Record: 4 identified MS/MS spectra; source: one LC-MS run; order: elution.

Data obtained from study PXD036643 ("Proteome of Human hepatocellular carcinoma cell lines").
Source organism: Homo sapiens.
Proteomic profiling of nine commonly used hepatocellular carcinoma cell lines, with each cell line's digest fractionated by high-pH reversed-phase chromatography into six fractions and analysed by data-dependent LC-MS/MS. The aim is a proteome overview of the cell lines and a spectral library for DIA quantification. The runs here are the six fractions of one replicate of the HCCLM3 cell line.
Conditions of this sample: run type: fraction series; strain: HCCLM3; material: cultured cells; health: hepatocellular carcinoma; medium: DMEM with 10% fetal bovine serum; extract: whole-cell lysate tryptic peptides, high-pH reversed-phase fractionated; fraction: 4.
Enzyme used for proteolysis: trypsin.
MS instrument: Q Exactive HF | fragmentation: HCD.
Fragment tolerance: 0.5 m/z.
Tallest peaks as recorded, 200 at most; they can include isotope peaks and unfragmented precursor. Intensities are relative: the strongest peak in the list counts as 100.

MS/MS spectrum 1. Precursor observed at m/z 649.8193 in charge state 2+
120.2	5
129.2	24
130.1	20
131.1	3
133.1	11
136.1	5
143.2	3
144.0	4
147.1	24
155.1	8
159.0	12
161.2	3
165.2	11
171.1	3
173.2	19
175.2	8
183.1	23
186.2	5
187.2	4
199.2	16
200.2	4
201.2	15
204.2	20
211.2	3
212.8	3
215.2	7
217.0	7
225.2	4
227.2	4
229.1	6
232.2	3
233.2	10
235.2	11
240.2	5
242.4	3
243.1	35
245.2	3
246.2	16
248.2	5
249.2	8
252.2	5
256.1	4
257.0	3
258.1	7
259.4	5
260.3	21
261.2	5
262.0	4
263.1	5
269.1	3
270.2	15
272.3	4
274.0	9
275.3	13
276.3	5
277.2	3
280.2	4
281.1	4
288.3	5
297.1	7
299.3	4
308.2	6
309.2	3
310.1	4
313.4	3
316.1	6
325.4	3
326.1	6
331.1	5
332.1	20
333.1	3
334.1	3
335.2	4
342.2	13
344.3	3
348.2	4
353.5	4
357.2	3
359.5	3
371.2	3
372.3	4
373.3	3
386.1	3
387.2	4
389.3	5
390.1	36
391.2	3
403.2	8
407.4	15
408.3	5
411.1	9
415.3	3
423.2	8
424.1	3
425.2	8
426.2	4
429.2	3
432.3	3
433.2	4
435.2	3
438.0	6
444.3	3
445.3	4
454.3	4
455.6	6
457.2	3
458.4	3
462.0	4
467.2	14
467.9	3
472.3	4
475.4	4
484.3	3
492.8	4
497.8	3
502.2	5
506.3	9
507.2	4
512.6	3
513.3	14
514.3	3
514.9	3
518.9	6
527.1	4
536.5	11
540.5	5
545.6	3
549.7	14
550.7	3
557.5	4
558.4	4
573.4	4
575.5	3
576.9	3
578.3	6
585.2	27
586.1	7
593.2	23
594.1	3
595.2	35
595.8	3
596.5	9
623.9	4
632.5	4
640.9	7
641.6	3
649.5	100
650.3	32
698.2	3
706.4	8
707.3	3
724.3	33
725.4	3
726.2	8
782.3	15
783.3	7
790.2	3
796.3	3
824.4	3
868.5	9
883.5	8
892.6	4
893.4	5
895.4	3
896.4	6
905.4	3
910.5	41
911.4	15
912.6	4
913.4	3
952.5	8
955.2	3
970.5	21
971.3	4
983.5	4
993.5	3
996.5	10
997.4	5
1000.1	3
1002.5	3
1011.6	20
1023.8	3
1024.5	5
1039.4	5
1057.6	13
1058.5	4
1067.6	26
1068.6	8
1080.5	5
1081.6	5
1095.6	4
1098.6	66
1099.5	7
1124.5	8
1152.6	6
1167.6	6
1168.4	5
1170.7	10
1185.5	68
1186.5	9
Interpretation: LSSTWEGIQAGK with a sodium ion in place of a proton (+21.982 Da); the site is not settled - strong, 90%
Peak identities: 147.1 -> y1, 204.2 -> y2, 275.3 -> y3, 403.2 -> y4, 573.4 -> y6, 724.3 -> y7, 910.5 -> y8, 1011.6 -> y9, 506.3 -> y9++, 1098.6 -> y10, 1185.5 -> y11, 593.2 -> y11++, 201.2 -> b2, 389.3 -> b4, 1024.5 -> b9, 1095.6 -> b10, 1152.6 -> b11, 129.2 -> y1-H2O, 186.2 -> y2-H2O, 258.1 -> y3-NH3, 706.4 -> y7-H2O, 893.4 -> y8-NH3, 993.5 -> y9-H2O, 1080.5 -> y10-H2O, 1167.6 -> y11-H2O, 183.1 -> b2-H2O, 270.2 -> b3-H2O, 173.2 -> a2, 260.3 -> a3, 868.5 -> a8, 996.5 -> a9, 640.9 -> precursor-H2O++, 159.0 -> imm(W), 725.4 -> y7 isotope, 911.4 -> y8 isotope, 1099.5 -> y10 isotope, 1168.4 -> y11-H2O isotope, 1186.5 -> y11 isotope

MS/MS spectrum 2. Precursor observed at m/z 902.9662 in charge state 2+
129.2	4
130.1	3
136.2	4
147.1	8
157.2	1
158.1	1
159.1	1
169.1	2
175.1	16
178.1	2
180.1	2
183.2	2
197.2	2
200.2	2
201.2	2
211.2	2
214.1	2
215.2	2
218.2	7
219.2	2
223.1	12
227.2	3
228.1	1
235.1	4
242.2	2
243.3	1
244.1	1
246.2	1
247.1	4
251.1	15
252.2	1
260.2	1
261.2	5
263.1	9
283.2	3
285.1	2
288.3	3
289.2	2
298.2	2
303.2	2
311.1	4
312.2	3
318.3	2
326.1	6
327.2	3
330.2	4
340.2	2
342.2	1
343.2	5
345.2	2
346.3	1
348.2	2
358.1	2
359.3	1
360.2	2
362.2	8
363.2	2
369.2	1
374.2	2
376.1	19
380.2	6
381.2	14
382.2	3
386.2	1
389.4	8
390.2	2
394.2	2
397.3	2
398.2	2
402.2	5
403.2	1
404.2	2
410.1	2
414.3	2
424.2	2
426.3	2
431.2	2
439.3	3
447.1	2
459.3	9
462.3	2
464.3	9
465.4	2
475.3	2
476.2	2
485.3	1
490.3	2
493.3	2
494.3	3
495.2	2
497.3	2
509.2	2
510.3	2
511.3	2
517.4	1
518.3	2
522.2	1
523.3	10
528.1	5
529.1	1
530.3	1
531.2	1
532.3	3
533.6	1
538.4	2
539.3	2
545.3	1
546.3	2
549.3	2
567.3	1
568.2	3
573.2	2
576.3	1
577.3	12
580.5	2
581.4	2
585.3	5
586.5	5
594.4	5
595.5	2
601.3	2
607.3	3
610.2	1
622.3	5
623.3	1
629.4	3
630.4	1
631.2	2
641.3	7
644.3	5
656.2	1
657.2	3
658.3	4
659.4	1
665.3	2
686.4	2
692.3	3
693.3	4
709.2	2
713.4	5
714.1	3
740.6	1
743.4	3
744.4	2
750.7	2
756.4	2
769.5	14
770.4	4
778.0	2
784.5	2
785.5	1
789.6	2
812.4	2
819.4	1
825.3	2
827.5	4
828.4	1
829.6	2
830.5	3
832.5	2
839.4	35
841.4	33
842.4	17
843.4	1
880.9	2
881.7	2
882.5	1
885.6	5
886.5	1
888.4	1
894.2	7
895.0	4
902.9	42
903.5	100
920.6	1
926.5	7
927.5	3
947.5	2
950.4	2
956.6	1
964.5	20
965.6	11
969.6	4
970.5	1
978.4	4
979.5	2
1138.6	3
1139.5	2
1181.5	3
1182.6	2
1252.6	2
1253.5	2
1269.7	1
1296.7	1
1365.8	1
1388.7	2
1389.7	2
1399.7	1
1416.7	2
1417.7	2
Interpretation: HLEINPDHPIVETLR with a sodium ion in place of a proton (+21.982 Da); the site is not settled - strong, 90%
Peak identities: 175.1 -> y1, 288.3 -> y2, 389.4 -> y3, 518.3 -> y4, 827.5 -> y7, 964.5 -> y8, 251.1 -> b2, 380.2 -> b3, 493.3 -> b4, 607.3 -> b5, 841.4 -> b7, 978.4 -> b8, 644.3 -> b11++, 1416.7 -> b12, 158.1 -> y1-NH3, 947.5 -> y8-NH3, 362.2 -> b3-H2O, 475.3 -> b4-H2O, 686.4 -> b6-H2O, 1269.7 -> b11-H2O, 1399.7 -> b12-NH3, 223.1 -> a2, 894.2 -> precursor-H2O++, 363.2 -> b3-H2O isotope, 390.2 -> y3 isotope, 828.4 -> y7 isotope, 842.4 -> b7 isotope, 965.6 -> y8 isotope, 979.5 -> b8 isotope

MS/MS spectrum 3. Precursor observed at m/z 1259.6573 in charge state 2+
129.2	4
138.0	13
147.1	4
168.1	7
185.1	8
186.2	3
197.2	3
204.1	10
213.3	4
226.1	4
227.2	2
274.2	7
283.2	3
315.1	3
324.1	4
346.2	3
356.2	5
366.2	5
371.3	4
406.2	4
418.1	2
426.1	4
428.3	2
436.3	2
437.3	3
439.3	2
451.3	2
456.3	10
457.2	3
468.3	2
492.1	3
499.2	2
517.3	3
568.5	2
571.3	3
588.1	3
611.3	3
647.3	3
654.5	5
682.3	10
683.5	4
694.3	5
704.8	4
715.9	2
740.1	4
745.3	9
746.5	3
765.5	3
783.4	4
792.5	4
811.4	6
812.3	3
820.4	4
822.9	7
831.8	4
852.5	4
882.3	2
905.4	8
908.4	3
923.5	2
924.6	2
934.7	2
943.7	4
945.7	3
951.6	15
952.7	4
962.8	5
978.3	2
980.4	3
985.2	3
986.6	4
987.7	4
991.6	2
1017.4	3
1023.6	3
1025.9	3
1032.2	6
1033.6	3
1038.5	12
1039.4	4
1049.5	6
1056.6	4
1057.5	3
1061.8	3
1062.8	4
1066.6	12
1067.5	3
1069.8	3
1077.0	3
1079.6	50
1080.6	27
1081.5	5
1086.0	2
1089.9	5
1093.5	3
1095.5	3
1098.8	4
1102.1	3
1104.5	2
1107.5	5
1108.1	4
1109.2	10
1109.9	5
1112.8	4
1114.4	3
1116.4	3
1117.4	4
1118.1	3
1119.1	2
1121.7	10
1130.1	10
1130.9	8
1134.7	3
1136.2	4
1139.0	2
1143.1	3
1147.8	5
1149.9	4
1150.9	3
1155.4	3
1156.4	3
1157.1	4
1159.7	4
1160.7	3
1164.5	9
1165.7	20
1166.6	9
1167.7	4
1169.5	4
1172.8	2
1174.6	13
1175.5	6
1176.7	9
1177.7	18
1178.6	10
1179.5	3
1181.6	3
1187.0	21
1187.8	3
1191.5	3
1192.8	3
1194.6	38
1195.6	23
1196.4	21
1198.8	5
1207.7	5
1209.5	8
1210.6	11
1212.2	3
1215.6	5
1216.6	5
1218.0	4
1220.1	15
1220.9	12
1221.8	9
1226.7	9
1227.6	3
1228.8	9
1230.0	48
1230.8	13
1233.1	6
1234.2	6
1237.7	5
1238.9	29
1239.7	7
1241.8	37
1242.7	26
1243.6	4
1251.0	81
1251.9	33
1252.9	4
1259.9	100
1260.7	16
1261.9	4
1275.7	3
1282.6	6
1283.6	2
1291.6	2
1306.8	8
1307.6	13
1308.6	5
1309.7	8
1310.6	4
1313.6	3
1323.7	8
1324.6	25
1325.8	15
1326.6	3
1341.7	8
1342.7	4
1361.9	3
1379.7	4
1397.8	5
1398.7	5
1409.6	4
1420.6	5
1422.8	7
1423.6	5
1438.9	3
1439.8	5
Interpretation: IVSRPEELREDDVGTGAGLLEIK and a sodium ion in place of a proton (+21.982 Da), position not fixed by the fragments - strong, 90%
Peak identities: 147.1 -> y1, 694.3 -> y6, 765.5 -> y7, 923.5 -> y9, 980.4 -> y10, 1079.6 -> y11, 1194.6 -> y12, 1309.7 -> y13, 213.3 -> b2, 456.3 -> b4, 682.3 -> b6, 811.4 -> b7, 924.6 -> b8, 1209.5 -> b10, 1324.6 -> b11, 1439.8 -> b12, 1130.1 -> b21++, 1176.7 -> y12-H2O, 1291.6 -> y13-H2O, 1420.6 -> y14-H2O, 439.3 -> b4-NH3, 1191.5 -> b10-H2O, 1306.8 -> b11-H2O, 1307.6 -> b11-NH3, 1422.8 -> b12-NH3, 185.1 -> a2, 428.3 -> a4, 783.4 -> a7, 1251.0 -> precursor-H2O++, 457.2 -> b4 isotope, 683.5 -> b6 isotope, 812.3 -> b7 isotope, 1195.6 -> y12 isotope, 1308.6 -> b11-NH3 isotope, 1310.6 -> y13 isotope, 1325.8 -> b11 isotope, 1423.6 -> b12-NH3 isotope

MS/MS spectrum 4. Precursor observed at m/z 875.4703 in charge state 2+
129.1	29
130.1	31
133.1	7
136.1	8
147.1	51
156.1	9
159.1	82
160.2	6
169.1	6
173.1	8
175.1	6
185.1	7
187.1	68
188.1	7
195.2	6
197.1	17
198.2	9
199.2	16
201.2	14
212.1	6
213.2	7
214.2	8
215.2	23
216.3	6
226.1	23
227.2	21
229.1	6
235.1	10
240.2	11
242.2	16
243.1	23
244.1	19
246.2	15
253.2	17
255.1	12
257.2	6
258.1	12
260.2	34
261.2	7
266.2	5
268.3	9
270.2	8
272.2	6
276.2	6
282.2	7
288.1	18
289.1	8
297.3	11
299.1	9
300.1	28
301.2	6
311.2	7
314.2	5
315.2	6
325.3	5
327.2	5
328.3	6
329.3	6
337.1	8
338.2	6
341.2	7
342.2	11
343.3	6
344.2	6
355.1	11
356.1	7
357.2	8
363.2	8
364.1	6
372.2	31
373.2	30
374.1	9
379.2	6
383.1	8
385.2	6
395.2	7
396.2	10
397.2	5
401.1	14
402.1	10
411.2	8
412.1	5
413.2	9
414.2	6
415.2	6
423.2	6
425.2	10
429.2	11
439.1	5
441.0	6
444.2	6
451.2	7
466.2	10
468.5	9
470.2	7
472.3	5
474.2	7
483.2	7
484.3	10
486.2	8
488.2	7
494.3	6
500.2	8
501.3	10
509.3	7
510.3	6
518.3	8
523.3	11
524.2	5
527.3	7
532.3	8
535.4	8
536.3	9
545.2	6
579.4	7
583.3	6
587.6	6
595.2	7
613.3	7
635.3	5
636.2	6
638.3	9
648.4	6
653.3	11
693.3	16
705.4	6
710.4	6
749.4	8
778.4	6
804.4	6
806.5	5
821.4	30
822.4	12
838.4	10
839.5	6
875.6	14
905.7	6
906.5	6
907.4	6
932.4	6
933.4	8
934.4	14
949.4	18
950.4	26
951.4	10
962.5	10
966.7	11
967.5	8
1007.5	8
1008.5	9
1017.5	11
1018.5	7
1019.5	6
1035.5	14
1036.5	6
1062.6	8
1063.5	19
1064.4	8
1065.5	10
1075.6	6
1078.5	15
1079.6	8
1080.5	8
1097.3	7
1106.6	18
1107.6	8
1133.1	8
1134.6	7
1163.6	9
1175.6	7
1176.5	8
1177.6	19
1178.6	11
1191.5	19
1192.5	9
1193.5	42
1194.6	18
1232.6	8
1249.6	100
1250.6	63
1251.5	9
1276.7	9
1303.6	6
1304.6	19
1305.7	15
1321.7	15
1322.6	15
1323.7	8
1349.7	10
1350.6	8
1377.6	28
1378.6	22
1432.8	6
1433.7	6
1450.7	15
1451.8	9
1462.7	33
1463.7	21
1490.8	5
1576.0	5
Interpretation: SVIEQGGIQTVDQLIK with a sodium ion in place of a proton (+21.982 Da); the site is not settled - strong, 90%
Peak identities: 147.1 -> y1, 260.2 -> y2, 501.3 -> y4, 638.3 -> y5, 838.4 -> y7, 1079.6 -> y9, 1193.5 -> y11, 1321.7 -> y12, 1450.7 -> y13, 187.1 -> b2, 300.1 -> b3, 429.2 -> b4, 1249.6 -> b12, 1377.6 -> b13, 1490.8 -> b14, 129.1 -> y1-H2O, 242.2 -> y2-H2O, 949.4 -> y8-NH3, 1062.6 -> y9-NH3, 1175.6 -> y11-H2O, 1304.6 -> y12-NH3, 1432.8 -> y13-H2O, 169.1 -> b2-H2O, 282.2 -> b3-H2O, 411.2 -> b4-H2O, 653.3 -> b7-H2O, 1232.6 -> b12-NH3, 159.1 -> a2, 272.2 -> a3, 1349.7 -> a13, 1462.7 -> a14, 839.5 -> y7 isotope, 1194.6 -> y11 isotope, 1250.6 -> b12 isotope, 1305.7 -> y12-NH3 isotope, 1322.6 -> y12 isotope, 1378.6 -> b13 isotope, 1451.8 -> y13 isotope